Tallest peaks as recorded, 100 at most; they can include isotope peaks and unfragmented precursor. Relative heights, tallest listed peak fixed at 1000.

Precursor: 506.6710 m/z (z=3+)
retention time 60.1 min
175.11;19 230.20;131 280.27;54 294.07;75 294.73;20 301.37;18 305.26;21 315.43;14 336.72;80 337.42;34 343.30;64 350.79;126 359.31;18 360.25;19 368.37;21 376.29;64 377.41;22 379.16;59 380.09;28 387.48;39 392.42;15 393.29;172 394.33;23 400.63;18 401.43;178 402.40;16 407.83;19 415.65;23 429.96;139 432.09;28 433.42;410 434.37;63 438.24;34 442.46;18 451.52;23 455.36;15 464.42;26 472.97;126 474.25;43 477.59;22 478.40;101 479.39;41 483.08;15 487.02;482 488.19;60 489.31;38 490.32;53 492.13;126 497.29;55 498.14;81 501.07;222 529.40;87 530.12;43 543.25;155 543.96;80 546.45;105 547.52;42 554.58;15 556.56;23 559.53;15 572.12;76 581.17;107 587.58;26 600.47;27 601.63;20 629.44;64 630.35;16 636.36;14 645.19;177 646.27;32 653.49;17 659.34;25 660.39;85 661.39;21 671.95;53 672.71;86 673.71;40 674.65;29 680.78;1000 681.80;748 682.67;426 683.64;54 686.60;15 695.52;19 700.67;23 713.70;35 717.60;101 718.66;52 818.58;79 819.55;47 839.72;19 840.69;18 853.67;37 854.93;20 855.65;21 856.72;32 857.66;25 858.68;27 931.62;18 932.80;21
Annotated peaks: b2(2+) or y5-17(2+) at 350.79, y1 at 376.29, y1 13C at 377.41, b3(2+) or y6-17(2+) at 401.43, b4(2+) at 429.96, y2 at 433.42, y2 13C at 434.37, b5(2+) at 487.02, p-18(3+) at 501.07, y3-17 at 529.40, b6(2+) at 543.25, y3 at 546.45, y3 13C at 547.52, b1 at 587.58, y4 at 660.39, y4 13C at 661.39, a2 at 672.71, b2 at 700.67, y5 at 717.60, y5 13C at 718.66, y6 at 818.58, y6 13C at 819.55, b4 at 858.68
First choice: [TMT6plex]-K[TMT6plex]ITGNIGK[TMT6plex] (prob. 0.99)
Theoretical neutral mass: 1516.9909 Da; Intensity explained: 33%; Bond coverage: 7 of 7; Taxon: Synechococcus elongatus; Order not shown by the fragments: none

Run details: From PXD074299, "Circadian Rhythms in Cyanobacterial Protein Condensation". Material from Synechococcus elongatus PCC 7942 = FACHB-805 was analysed. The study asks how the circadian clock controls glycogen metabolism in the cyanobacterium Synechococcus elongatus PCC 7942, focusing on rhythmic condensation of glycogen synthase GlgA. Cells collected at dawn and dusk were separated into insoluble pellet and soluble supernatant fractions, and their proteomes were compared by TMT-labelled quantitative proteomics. Pellet and supernatant proteins chloroform-methanol extracted, trypsin digested, TMT labelled and fractionated; nano C18 Reprosil column, 180 min ACN gradient, Orbitrap Fusion Lumos DDA top20 HCD. Sample conditions: strain: PCC 7942; time: dusk; extract: soluble supernatant fraction. The proteins underwent trypsin digestion. Mass spectrometer: Orbitrap Fusion Lumos. Fragmentation method: CID. Expect fragment mass errors of up to 0.5 m/z.